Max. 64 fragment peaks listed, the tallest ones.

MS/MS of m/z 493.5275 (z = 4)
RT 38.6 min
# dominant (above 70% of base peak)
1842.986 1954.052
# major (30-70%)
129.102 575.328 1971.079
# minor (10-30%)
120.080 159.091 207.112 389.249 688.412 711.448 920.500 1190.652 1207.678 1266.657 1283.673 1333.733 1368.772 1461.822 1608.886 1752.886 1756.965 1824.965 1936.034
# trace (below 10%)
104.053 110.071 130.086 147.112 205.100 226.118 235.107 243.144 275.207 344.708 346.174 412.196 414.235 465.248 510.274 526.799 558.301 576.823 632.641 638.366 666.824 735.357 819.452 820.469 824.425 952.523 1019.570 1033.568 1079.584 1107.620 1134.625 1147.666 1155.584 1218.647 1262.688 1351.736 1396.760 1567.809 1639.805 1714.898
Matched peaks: {"104.053": "immonium M", "120.080": "immonium F", "129.102": "y1-H2O+", "130.086": "y1-NH3+", "147.112": "y1+", "159.091": "immonium W", "207.112": "int. SF-CO", "235.107": "int. SF", "243.144": "int. NK", "275.207": "y2+", "344.708": "y5++", "346.174": "b3-NH3+", "389.249": "y3+", "414.235": "int. ADKV", "510.274": "b4+", "558.301": "y4-NH3+", "575.328": "y4+", "576.823": "b10++", "638.366": "b5+", "688.412": "y5+", "819.452": "y6+", "824.425": "b7+", "920.500": "y7+", "952.523": "b8+", "1019.570": "y8+", "1134.625": "b10-H2O+", "1147.666": "y9+", "1262.688": "y10+", "1266.657": "b11-NH3+", "1283.673": "b11+", "1333.733": "y11+", "1368.772": "a12+", "1396.760": "b12+", "1461.822": "y12+", "1608.886": "y13+", "1824.965": "b15+", "1842.986": "y15+", "1971.079": "prec+"}
Match: KSFFKADKVTMLWNKK
Confidence: almost certain
Runners-up: none close
Molecular formula: C93H147N23O22S
Calculated mass: 1970.0812 Da
Error: -0.1 ppm
Backbone bonds with an ion: 14 of 15
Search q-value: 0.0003
Source protein: Eukaryotic translation initiation factor 2A (EIF2A, A0AAA9SB04)
Precursor neutral mass: 1970.081 Da
Order not shown by the fragments: S2-F3

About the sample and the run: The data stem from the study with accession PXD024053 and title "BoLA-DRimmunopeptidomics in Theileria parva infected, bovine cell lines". Origin (species): Bos taurus. Protease digestion: not performed.